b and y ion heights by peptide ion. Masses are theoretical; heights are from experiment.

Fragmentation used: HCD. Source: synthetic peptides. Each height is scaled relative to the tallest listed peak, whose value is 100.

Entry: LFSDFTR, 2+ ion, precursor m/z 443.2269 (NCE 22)
261.160	22% (b2)
348.192	2% (b3)
386.685	3% (y6^2)
423.235	6% (y3)
538.262	6% (y4)
625.294	100% (y5)
772.362	22% (y6)

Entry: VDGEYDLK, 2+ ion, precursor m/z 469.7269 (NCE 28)
147.113	6% (y1)
215.103	27% (b2)
260.197	24% (y2)
272.124	3% (b3)
375.224	7% (y3)
401.167	2% (b4)
538.287	16% (y4)
667.330	3% (y5)
679.257	2% (b6)
724.351	74% (y6)
839.378	100% (y7)

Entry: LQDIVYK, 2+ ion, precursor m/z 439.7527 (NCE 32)
147.113	31% (y1)
242.150	20% (b2)
310.176	100% (y2)
357.177	45% (b3)
409.245	38% (y3)
522.329	20% (y4)
637.356	63% (y5)
765.414	43% (y6)

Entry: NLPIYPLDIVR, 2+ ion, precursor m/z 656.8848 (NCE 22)
228.134	9% (b2)
325.187	2% (b3)
438.271	2% (b4)
543.321	100% (y9^2)
599.863	1% (y10^2)
601.334	2% (b5)
712.435	8% (y6)
875.499	7% (y7)
988.583	1% (y8)
1085.635	17% (y9)

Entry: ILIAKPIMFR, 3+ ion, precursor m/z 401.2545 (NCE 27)
175.119	7% (y1)
227.175	18% (b2)
322.187	2% (y2)
332.186	10% (y5^2)
396.233	19% (y6^2)
431.752	6% (y7^2)
453.228	5% (y3)
488.294	19% (y8^2)
544.836	20% (y9^2)
566.312	4% (y4)
663.365	100% (y5)
791.460	8% (y6)
862.497	16% (y7)

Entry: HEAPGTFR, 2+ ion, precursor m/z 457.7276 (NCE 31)
175.119	12% (y1)
267.109	56% (b2)
289.158	3% (y5^2)
322.187	2% (y2)
338.146	11% (b3)
423.235	1% (y3)
480.257	5% (y4)
492.220	1% (b5)
577.309	57% (y5)
593.268	2% (b6)
648.346	100% (y6)
777.389	71% (y7)

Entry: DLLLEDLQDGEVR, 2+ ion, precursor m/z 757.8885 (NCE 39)
175.119	23% (y1)
229.118	100% (b2)
274.187	35% (y2)
342.202	25% (b3)
403.230	1% (y3)
455.286	2% (b4)
460.251	58% (y4)
575.278	15% (y5)
703.337	11% (y6)
816.421	38% (y7)
931.448	26% (y8)
1060.491	40% (y9)
1173.575	29% (y10)
1286.659	6% (y11)